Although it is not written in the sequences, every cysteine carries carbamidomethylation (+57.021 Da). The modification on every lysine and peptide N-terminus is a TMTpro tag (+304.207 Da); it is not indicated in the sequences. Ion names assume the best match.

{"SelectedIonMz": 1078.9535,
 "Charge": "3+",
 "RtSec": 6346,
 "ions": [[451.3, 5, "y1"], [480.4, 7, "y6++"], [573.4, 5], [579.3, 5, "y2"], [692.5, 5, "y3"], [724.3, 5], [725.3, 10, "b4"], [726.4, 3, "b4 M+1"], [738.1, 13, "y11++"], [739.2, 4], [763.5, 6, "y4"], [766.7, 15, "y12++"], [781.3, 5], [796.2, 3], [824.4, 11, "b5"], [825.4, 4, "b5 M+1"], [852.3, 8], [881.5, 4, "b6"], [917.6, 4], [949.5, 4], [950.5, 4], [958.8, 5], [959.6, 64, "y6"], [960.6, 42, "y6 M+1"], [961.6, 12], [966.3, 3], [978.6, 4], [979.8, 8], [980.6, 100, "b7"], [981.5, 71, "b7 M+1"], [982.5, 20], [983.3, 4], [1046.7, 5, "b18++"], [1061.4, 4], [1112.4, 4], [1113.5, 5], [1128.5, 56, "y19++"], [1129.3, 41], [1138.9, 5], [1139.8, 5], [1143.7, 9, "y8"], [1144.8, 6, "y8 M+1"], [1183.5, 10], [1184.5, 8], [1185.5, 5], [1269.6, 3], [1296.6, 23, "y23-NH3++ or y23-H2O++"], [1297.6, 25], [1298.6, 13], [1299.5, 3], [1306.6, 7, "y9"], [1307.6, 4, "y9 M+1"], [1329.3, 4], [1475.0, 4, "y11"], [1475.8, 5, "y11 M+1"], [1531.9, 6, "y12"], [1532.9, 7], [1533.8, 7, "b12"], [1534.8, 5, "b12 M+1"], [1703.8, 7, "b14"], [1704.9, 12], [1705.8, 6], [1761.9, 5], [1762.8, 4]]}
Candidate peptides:
  SYAVVGVPPDIMGIGPAYAIPVALQK (prob. 99%)
Modifications: only the fixed ones
Formula: C139[13C]14H246N30[15N]4O39S
Monoisotopic mass: 3233.8383 Da
Error: +0.1 ppm
Matched intensity: 66%
Bond coverage: 14 of 25
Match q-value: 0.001
Protein: 3-ketoacyl-CoA thiolase, peroxisomal (ACAA1, P09110)
Observed mass: 3233.839 Da

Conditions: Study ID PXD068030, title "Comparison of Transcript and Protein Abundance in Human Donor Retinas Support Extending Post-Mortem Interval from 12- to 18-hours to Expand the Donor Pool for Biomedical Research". The biological source of the sample is Homo sapiens. Sample conditions: material: retina (macular punch inferior to fovea); mixed in multiplex: post-mortem interval 12 h and 18 h, 7 donors; fraction: high pH fraction 34% acetonitrile. Protein cleavage by trypsin. Recorded with CID fragmentation (instrument: Orbitrap Eclipse). MS2 resolution: low (0.5 m/z tolerance).